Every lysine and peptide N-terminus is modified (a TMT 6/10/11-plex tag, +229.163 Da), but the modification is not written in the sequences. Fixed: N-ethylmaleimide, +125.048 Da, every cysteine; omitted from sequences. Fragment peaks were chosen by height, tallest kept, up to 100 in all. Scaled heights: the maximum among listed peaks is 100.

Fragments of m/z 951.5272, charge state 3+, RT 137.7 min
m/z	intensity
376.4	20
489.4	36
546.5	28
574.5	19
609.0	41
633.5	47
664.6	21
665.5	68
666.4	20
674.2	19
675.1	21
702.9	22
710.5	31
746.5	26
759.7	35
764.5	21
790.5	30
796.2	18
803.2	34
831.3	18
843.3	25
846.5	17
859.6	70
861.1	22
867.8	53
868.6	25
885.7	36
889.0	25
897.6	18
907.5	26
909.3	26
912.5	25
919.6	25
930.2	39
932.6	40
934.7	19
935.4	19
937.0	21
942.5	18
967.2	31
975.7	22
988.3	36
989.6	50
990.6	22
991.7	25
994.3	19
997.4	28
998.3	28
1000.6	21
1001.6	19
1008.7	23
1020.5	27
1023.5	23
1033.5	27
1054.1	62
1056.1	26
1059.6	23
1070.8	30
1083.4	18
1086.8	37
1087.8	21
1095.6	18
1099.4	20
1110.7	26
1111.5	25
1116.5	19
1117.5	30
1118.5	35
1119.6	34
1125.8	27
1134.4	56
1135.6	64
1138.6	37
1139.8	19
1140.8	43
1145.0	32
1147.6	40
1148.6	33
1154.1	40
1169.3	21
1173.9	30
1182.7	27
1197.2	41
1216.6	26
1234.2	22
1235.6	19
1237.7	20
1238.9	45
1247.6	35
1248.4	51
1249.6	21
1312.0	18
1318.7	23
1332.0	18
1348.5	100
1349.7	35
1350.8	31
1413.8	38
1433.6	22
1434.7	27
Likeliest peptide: TELTWEEERDFGASLLLSGLK, 99%
Modifications: only the fixed ones; Calculated mass: 2851.5373 Da; Precursor error: +7.9 ppm; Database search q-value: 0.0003; From protein: Small ribosomal subunit protein mS27 (Mrps27, Q8BK72); Location: 194-214; Stretches of unproven order: T1-E2, T4-E6, R9-D10, F11-A13, S14-L15
Peak identities: y1 at 376.4; y2 at 489.4; y3 at 546.5; y4 at 633.5; y5 at 746.5; b10++ at 759.7; y6 at 859.6; b13++ at 897.6; y15++ at 932.6; b6 at 989.6; b6 13C at 990.6; y16++ or b15++ at 997.4; b16++ at 1054.1; y8 at 1059.6; b17++ at 1110.7; b7 at 1118.5; y18++ at 1140.8; b18++ at 1154.1; b19++ at 1182.7; y19++ at 1197.2; b8 at 1247.6

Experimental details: The sample originates from Mus musculus. Digestion was done with trypsin. The spectra come from LTQ Orbitrap Velos, and fragmentation was by CID. Low-resolution MS/MS; allow 0.5 m/z on fragment masses.